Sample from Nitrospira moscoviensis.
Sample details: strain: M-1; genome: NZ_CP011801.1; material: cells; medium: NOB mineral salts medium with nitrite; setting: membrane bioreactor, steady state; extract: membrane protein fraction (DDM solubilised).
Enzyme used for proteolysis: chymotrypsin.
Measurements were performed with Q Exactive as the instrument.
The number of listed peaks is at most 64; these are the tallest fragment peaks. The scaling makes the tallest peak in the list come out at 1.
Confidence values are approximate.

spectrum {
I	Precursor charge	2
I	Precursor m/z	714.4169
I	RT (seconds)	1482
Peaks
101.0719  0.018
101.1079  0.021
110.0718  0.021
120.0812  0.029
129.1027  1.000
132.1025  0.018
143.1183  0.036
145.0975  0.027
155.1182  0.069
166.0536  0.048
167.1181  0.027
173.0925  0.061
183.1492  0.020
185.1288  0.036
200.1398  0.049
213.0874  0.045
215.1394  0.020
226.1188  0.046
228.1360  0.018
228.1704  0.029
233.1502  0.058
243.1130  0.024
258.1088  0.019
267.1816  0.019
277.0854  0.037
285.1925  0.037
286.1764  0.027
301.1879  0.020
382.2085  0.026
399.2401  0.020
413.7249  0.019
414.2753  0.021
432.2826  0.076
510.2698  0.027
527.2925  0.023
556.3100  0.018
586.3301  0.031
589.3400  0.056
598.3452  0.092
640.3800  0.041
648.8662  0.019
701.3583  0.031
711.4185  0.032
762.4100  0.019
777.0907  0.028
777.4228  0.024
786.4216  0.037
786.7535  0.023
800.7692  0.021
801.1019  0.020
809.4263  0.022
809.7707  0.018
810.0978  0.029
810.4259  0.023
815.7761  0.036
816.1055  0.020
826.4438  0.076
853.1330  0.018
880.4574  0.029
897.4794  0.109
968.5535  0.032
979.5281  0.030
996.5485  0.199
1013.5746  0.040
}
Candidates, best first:
1. KGVNQLADAVKATL (confidence 99%)
PTMs: none
Calculated monoisotopic mass: 1426.8144 Da
Intensity explained: 36%
Bonds covered: 10 of 13
Protein: Chaperonin GroEL (groEL, A0A0K2G9S5)
Residues: 17-30
Taxon: Nitrospira moscoviensis
Precursor neutral mass: 1426.819 Da
Matched peaks:
- b10, 996.5485
- b9, 897.4794
- b12++, 598.3452
- b8, 826.4438
- y4, 432.2826
- y2, 233.1502
- b12-H2O++, 589.3400
- b6, 640.3800
- b3, 285.1925
- b7, 711.4185
- a10, 968.5535
- b10-NH3, 979.5281
- b9-NH3, 880.4574
- b5-NH3, 510.2698
- y3-H2O, 286.1764
- b4-NH3, 382.2085
- b5, 527.2925
- y4-H2O, 414.2753
- a1, 101.1079
- b4, 399.2401
- int KAT, 301.1879
- y2-H2O, 215.1394
- b13++, 648.8662
- b8++, 413.7249
- int ADA, 258.1088
- b3-H2O, 267.1816
- y1, 132.1025
- immonium Q, 101.0719